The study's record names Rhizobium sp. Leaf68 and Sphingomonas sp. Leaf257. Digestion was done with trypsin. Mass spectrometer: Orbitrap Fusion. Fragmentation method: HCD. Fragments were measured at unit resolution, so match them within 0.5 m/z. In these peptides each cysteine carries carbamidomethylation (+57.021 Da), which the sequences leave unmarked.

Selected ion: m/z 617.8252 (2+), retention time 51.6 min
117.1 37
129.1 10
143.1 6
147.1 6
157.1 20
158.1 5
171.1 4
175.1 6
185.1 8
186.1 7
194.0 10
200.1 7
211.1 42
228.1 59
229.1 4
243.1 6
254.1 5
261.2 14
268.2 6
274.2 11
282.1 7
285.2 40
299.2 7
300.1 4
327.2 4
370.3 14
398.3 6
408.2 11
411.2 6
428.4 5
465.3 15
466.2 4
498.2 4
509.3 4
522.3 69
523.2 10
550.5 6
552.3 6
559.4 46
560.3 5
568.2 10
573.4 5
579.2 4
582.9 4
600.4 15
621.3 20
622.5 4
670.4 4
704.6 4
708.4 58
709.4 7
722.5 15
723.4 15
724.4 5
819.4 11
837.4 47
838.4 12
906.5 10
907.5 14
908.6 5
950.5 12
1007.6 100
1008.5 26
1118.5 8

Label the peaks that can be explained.
147.1 → y1
261.2 → y3
408.2 → y4
465.3 → y5
522.3 → y6
621.3 → y7
708.4 → y8
837.4 → y9
950.5 → y10
1007.6 → y11
568.2 → y12++
228.1 → b2
285.2 → b3
398.3 → b4
129.1 → y1-H2O
243.1 → y3-H2O
819.4 → y9-H2O
1118.5 → y12-NH3
559.4 → y12-H2O++
211.1 → b2-NH3
268.2 → b3-NH3
509.3 → b5-H2O
200.1 → a2
370.3 → a4
466.2 → y5 isotope
523.2 → y6 isotope
622.5 → y7 isotope
709.4 → y8 isotope
838.4 → y9 isotope
1008.5 → y11 isotope

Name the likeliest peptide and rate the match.
VQGLESVGGFGGK
Probability correct: 0.99

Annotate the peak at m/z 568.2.
That's y12++ at m/z 568.2, in other words the last 12 residues (QGLESVGGFGGK), charge 2+.

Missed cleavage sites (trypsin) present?
None were missed.